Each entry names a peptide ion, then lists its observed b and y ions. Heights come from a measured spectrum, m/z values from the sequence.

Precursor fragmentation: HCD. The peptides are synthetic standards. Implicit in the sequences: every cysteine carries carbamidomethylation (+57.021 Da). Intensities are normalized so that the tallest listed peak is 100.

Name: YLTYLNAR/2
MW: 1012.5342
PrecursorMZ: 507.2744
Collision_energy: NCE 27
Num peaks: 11
175.1190 2 y1
246.1561 9 y2
277.1547 29 b2
318.6768 2 y5^2
360.1990 16 y3
369.2007 2 y6^2
378.2024 8 b3
473.2831 21 y4
636.3464 26 y5
737.3940 100 y6
850.4781 8 y7

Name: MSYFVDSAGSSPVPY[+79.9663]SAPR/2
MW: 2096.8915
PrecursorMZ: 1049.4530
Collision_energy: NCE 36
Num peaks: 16
175.1190 32 y1
219.0798 13 b2
272.1717 30 y2
343.2088 11 y3
382.1431 25 b3
430.2408 6 y4
529.2115 5 b4
770.3233 100 y6
869.3917 6 y7
966.4445 66 y8
1053.4764 25 y9
1140.5085 11 y10
1197.5300 40 y11
1268.5671 7 y12
1355.5991 17 y13
1470.6261 6 y14

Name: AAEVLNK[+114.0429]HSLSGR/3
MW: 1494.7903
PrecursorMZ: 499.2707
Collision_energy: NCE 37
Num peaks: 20
143.0815 49 b2
175.1190 10 y1
232.1404 9 y2
272.1241 26 b3
319.1725 27 y3
328.6774 9 y6^2
371.1925 3 b4
432.2565 22 y4
449.7463 25 y7^2
506.7678 44 y8^2
519.2885 80 y5
563.3098 48 y9^2
612.8440 25 y10^2
656.3475 100 y6
677.3653 10 y11^2
712.8839 3 y12^2
898.4854 24 y7
1012.5283 30 y8
1125.6123 14 y9
1224.6808 1 y10